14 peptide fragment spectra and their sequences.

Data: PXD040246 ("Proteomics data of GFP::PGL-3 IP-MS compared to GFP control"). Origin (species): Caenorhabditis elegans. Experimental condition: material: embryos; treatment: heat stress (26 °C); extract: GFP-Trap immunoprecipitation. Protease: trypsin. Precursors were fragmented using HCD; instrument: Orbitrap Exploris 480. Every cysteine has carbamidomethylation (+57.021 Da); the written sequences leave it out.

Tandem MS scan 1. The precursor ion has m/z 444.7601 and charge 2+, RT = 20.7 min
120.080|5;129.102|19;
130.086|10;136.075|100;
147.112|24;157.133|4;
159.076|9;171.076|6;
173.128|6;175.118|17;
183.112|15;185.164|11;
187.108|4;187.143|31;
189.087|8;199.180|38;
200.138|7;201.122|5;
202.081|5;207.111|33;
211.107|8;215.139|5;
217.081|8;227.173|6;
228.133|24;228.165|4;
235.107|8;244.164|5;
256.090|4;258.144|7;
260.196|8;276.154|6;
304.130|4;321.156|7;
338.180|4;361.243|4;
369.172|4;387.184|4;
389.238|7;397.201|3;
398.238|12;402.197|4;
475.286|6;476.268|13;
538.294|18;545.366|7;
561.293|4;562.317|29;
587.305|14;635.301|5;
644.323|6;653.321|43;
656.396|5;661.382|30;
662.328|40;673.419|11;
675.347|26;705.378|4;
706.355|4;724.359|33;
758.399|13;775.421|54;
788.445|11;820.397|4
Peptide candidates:
* LNVSNTIK: 0.99
Species: Caenorhabditis elegans
Fragment ions:
* 129.102 = y1-H2O+
* 130.086 = y1-NH3+
* 147.112 = y1+
* 200.138 = a2+
* 211.107 = b2-NH3+
* 228.133 = b2+
* 260.196 = y2+
* 361.243 = y3+
* 402.197 = int VSNT
* 475.286 = y4+
* 562.317 = y5+
* 661.382 = y6+
* 758.399 = y7-NH3+
* 775.421 = y7+

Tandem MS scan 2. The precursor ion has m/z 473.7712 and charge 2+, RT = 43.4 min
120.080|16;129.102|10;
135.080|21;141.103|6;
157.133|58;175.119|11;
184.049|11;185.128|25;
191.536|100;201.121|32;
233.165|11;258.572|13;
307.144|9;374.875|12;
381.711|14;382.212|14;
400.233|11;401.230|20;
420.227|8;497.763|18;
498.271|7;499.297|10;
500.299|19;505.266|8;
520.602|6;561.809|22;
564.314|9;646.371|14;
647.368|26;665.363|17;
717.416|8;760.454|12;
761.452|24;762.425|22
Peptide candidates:
* AIPTLFER: 0.95
Species: Caenorhabditis elegans
Fragment ions:
* 120.080 = imm. F
* 157.133 = a2+
* 175.119 = y1+
* 185.128 = b2+
* 381.711 = y6++
* 564.314 = y4+
* 665.363 = y5+

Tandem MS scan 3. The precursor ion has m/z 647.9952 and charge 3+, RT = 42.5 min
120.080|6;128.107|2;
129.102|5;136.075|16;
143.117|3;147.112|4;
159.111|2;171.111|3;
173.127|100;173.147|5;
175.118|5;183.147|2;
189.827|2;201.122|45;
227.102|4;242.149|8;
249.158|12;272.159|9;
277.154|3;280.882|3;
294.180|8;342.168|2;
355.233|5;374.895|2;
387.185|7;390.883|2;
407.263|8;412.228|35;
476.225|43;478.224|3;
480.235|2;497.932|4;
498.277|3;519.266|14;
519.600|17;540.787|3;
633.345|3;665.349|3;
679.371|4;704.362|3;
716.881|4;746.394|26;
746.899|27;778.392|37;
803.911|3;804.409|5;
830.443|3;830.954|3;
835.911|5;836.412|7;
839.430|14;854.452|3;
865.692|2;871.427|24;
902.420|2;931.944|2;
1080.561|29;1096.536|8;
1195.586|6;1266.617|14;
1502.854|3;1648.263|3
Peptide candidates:
* SLADPEVQEILRDPGM[Oxidation]R: 0.90
Species: Caenorhabditis elegans
Fragment ions:
* 173.127 = a2+
* 175.118 = y1+
* 201.122 = b2+
* 227.102 = int PE
* 272.159 = b3+
* 387.185 = b4+
* 412.228 = y4-CH4SO+
* 476.225 = y4+
* 633.345 = y11-CH4SO++
* 665.349 = y11++
* 746.394 = y13-CH4SO++
* 746.899 = y13-CH4SO++ isotope
* 778.392 = y13++
* 803.911 = y14-CH4SO++
* 804.409 = y14-CH4SO++ isotope
* 835.911 = y14++
* 836.412 = y14++ isotope
* 839.430 = y15-CH4SO++
* 871.427 = y15++

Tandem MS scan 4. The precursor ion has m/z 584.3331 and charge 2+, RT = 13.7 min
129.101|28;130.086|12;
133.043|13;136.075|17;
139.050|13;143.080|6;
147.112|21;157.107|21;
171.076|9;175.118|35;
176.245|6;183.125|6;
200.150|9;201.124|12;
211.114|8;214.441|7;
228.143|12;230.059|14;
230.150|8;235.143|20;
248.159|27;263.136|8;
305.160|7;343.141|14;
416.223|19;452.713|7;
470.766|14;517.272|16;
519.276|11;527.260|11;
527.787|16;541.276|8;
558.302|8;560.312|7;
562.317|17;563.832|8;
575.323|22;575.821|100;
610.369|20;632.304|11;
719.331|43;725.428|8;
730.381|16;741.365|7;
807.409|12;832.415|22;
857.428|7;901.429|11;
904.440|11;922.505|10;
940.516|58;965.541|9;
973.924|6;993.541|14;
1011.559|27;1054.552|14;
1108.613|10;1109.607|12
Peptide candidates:
* RAPITAPAGSAR: 0.99
Species: Caenorhabditis elegans
Fragment ions:
* 157.107 = y1-H2O+
* 175.118 = y1+
* 200.150 = a2+
* 211.114 = b2-NH3+
* 228.143 = b2+
* 470.766 = y10++
* 541.276 = y6-NH3+
* 558.302 = y6+
* 575.323 = precursor-H2O++
* 575.821 = precursor-NH3++
* 610.369 = b6+
* 730.381 = y8+
* 922.505 = b10+
* 940.516 = y10+
* 965.541 = a11+
* 993.541 = b11+
* 1011.559 = y11+

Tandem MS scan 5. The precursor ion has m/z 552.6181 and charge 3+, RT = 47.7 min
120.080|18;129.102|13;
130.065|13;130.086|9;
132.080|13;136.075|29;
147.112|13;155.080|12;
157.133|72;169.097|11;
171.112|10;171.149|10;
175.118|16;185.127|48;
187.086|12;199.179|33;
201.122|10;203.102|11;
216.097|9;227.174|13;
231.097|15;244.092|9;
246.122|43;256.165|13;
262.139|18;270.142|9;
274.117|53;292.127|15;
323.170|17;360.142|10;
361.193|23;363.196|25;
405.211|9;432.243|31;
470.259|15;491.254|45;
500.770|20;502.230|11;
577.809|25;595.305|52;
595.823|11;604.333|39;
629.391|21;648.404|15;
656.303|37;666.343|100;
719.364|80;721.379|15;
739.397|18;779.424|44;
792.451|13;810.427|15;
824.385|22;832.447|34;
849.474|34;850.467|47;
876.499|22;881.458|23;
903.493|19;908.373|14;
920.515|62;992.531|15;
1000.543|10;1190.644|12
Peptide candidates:
* SWIDPGPAIDIQSTR: 0.99
Species: Caenorhabditis elegans
Fragment ions:
* 175.118 = y1+
* 246.122 = a2+
* 274.117 = b2+
* 323.170 = int PGPA
* 363.196 = y3+
* 470.259 = int IDIQ
* 491.254 = y4+
* 500.770 = y9++
* 502.230 = b4+
* 577.809 = y11++
* 604.333 = y5+
* 656.303 = b6+
* 719.364 = y6+
* 824.385 = b8+
* 832.447 = y7+
* 903.493 = y8+
* 1000.543 = y9+

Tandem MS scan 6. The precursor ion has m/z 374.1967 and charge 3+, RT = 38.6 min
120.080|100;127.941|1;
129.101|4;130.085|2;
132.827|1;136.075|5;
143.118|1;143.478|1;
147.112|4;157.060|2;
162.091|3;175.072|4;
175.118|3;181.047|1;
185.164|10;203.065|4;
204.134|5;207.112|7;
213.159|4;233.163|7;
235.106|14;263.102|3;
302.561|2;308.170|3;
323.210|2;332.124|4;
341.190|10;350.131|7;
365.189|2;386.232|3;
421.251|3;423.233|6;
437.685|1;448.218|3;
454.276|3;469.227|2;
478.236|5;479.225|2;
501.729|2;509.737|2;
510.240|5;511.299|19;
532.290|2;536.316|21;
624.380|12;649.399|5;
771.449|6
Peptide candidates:
* FSDFLGLHGK: 0.99
Species: Caenorhabditis elegans
Fragment ions:
* 120.080 = imm. F
* 129.101 = y1-H2O+
* 130.085 = y1-NH3+
* 147.112 = y1+
* 175.072 = int SD-CO
* 203.065 = int SD
* 204.134 = y2+
* 207.112 = a2+
* 235.106 = b2+
* 263.102 = int DF
* 308.170 = int GLH
* 332.124 = b3-H2O+
* 341.190 = y3+
* 350.131 = b3+
* 365.189 = int GLHG
* 386.232 = y7++
* 421.251 = int LGLH
* 454.276 = y4+
* 511.299 = y5+
* 624.380 = y6+
* 771.449 = y7+

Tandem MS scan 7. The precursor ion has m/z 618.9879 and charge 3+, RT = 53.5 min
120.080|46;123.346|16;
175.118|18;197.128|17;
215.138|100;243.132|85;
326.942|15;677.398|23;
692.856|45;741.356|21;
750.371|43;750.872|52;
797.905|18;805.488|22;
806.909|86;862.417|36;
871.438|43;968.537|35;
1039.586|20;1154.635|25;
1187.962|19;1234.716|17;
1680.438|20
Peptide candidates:
* IELDTEDAYKEFLLR: 0.99
Species: Caenorhabditis elegans
Fragment ions:
* 120.080 = imm. F
* 175.118 = y1+
* 215.138 = a2+
* 243.132 = b2+
* 677.398 = y5+
* 692.856 = y11++
* 741.356 = y12-H2O++
* 750.371 = y12++
* 750.872 = y12++ isotope
* 797.905 = y13-H2O++
* 805.488 = y6+
* 806.909 = y13++
* 862.417 = y14-H2O++
* 871.438 = y14++
* 968.537 = y7+
* 1039.586 = y8+

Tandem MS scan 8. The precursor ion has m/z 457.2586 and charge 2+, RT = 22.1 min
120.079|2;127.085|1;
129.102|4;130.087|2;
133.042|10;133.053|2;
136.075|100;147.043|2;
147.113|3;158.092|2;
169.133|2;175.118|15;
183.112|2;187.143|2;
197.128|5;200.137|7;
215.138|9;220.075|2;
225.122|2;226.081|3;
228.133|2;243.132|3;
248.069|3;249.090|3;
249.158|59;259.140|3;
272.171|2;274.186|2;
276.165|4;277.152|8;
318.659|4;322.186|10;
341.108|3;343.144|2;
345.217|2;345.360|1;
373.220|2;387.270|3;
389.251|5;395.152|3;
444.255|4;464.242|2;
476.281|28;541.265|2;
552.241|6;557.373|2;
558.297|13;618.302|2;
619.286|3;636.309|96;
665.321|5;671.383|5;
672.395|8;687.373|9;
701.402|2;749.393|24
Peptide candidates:
* ELINATPR: 0.90
Species: Caenorhabditis elegans
Fragment ions:
* 158.092 = y1-NH3+
* 175.118 = y1+
* 215.138 = a2+
* 225.122 = b2-H2O+
* 243.132 = b2+
* 272.171 = y2+
* 373.220 = y3+
* 444.255 = y4+
* 558.297 = y5+
* 671.383 = y6+

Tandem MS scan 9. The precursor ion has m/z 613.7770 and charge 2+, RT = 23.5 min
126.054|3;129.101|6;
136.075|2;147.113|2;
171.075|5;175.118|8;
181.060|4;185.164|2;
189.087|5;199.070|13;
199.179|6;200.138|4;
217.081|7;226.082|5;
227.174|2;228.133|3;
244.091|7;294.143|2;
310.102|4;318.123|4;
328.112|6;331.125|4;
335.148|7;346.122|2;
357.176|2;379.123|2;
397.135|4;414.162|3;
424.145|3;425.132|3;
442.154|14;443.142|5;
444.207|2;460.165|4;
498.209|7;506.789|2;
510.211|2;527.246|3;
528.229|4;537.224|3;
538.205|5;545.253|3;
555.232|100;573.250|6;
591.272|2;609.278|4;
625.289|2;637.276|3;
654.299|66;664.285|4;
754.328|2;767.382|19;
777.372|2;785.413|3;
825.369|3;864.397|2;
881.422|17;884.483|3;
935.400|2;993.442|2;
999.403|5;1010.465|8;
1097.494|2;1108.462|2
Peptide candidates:
* ESENLVGYCR: 0.99
Species: Caenorhabditis elegans
Fragment ions:
* 136.075 = imm. Y
* 175.118 = y1+
* 189.087 = a2+
* 199.070 = b2-H2O+
* 200.138 = int NL-CO
* 217.081 = b2+
* 226.082 = int EN-H2O
* 228.133 = int NL
* 244.091 = int EN
* 318.123 = y2-NH3+
* 328.112 = b3-H2O+
* 331.125 = int SEN
* 335.148 = y2+
* 346.122 = b3+
* 357.176 = int ENL
* 442.154 = b4-H2O+
* 443.142 = b4-NH3+
* 444.207 = int SENL
* 460.165 = b4+
* 498.209 = y3+
* 537.224 = y4-H2O+
* 538.205 = y4-NH3+
* 545.253 = a5+
* 555.232 = y4+
* 573.250 = b5+
* 637.276 = y5-NH3+
* 654.299 = y5+
* 767.382 = y6+
* 864.397 = y7-NH3+
* 881.422 = y7+
* 993.442 = y8-NH3+
* 1010.465 = y8+
* 1097.494 = y9+

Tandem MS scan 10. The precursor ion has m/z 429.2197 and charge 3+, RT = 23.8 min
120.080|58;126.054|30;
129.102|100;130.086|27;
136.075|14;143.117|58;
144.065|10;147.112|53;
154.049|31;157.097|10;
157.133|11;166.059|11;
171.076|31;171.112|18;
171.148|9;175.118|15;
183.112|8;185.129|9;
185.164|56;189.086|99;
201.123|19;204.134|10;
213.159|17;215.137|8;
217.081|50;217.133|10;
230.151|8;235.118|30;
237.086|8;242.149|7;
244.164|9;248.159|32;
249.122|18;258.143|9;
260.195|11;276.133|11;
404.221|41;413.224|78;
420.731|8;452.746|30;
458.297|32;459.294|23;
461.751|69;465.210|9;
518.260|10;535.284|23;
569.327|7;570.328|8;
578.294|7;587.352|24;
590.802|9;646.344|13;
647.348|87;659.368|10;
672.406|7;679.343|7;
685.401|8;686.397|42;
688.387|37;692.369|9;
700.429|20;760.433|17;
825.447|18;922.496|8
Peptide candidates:
* SEFPHTEPLTK: 0.99
Species: Caenorhabditis elegans
Fragment ions:
* 120.080 = imm. F
* 129.102 = y1-H2O+
* 130.086 = y1-NH3+
* 147.112 = y1+
* 189.086 = a2+
* 215.137 = int LT
* 217.081 = b2+
* 230.151 = y2-H2O+
* 235.118 = int PH
* 248.159 = y2+
* 404.221 = y7-H2O++
* 413.224 = y7++
* 452.746 = y8-H2O++
* 458.297 = y4+
* 461.751 = y8++
* 465.210 = int PHTE
* 535.284 = y9++
* 569.327 = y5-H2O+
* 590.802 = y10-H2O++
* 688.387 = y6+
* 825.447 = y7+
* 922.496 = y8+

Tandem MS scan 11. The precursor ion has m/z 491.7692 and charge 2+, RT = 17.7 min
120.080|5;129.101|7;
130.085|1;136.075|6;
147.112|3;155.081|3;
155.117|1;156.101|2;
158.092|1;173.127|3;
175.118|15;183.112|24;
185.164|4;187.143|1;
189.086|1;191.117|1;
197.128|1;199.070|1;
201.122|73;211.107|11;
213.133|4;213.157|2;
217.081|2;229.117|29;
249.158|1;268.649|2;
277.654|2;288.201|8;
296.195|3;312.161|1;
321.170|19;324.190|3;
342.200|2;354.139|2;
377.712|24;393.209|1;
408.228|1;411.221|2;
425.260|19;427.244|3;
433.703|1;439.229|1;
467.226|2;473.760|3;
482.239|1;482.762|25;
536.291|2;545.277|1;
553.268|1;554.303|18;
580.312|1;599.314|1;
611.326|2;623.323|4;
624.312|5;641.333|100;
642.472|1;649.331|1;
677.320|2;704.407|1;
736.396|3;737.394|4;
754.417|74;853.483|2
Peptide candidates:
* EVISEHIR: 0.99
Species: Caenorhabditis elegans
Fragment ions:
* 158.092 = y1-NH3+
* 175.118 = y1+
* 185.164 = int VI-CO
* 189.086 = int SE-CO
* 199.070 = int SE-H2O
* 201.122 = a2+
* 211.107 = b2-H2O+
* 213.157 = int VI
* 217.081 = int SE
* 229.117 = b2+
* 268.649 = y4-H2O++
* 277.654 = y4++
* 288.201 = y2+
* 312.161 = y5-H2O++
* 321.170 = y5++
* 324.190 = b3-H2O+
* 342.200 = b3+
* 354.139 = int SEH
* 377.712 = y6++
* 411.221 = b4-H2O+
* 425.260 = y3+
* 427.244 = y7++
* 467.226 = int ISEH
* 482.762 = precursor-H2O++
* 536.291 = y4-H2O+
* 554.303 = y4+
* 623.323 = y5-H2O+
* 624.312 = y5-NH3+
* 641.333 = y5+
* 677.320 = b6-H2O+
* 737.394 = y6-NH3+
* 754.417 = y6+
* 853.483 = y7+

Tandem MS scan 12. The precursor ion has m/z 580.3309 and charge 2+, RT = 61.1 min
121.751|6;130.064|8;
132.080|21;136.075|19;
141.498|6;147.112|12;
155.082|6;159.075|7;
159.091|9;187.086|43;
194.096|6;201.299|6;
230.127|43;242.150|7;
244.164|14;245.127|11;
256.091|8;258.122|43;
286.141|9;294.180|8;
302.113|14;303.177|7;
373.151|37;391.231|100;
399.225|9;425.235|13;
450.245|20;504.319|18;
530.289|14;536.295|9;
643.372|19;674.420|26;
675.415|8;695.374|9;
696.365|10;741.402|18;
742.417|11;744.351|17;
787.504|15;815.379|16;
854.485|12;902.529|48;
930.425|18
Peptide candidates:
* AWDLGIIPFK: 0.99
Species: Caenorhabditis elegans
Fragment ions:
* 147.112 = y1+
* 159.091 = imm. W
* 230.127 = a2+
* 245.127 = int PF
* 258.122 = b2+
* 286.141 = int DLG
* 294.180 = y2+
* 302.113 = int WD
* 373.151 = b3+
* 391.231 = y3+
* 399.225 = int DLGI
* 504.319 = y4+
* 536.295 = y9-NH3++
* 674.420 = y6+
* 787.504 = y7+
* 902.529 = y8+

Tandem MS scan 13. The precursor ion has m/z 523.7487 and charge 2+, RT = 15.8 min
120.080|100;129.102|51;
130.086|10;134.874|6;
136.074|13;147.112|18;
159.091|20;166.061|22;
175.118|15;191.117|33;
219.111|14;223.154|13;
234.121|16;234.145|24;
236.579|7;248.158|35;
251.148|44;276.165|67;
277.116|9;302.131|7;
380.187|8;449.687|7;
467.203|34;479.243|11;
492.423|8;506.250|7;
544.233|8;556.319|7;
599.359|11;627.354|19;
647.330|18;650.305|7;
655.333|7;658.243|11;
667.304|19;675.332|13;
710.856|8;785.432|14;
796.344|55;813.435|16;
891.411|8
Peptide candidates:
* LHEEFDTR: 0.98
Species: Caenorhabditis elegans
Fragment ions:
* 120.080 = imm. F
* 175.118 = y1+
* 223.154 = a2+
* 251.148 = b2+
* 276.165 = y2+
* 277.116 = int EF
* 380.187 = b3+
* 467.203 = y7++
* 667.304 = y5+
* 796.344 = y6+

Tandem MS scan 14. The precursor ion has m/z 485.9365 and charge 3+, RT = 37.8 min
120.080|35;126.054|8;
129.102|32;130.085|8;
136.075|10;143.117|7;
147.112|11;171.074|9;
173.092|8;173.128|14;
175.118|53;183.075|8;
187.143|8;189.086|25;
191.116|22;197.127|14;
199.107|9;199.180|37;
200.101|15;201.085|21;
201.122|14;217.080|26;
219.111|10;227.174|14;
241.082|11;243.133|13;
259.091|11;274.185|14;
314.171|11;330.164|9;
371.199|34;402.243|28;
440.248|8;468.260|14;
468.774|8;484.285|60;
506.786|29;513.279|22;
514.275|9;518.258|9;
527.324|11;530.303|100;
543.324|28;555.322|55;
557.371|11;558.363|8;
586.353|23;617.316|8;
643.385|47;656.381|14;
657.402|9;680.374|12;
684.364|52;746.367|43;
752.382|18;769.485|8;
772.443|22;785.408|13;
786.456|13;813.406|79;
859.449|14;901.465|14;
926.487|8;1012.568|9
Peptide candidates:
* RVDLAEEIQQVR: 0.99
Species: Caenorhabditis elegans
Fragment ions:
* 120.080 = b2-NH3++
* 173.092 = int AE-CO
* 175.118 = y1+
* 183.075 = int AE-H2O
* 201.085 = int AE
* 241.082 = int EE-H2O
* 243.133 = int EI
* 259.091 = int EE
* 274.185 = y2+
* 314.171 = int LAE
* 371.199 = b3+
* 402.243 = y3+
* 484.285 = b4+
* 513.279 = y4-NH3+
* 527.324 = a5+
* 530.303 = y4+
* 555.322 = b5+
* 643.385 = y5+
* 684.364 = b6+
* 785.408 = a7+
* 813.406 = b7+
* 901.465 = y7+
* 926.487 = b8+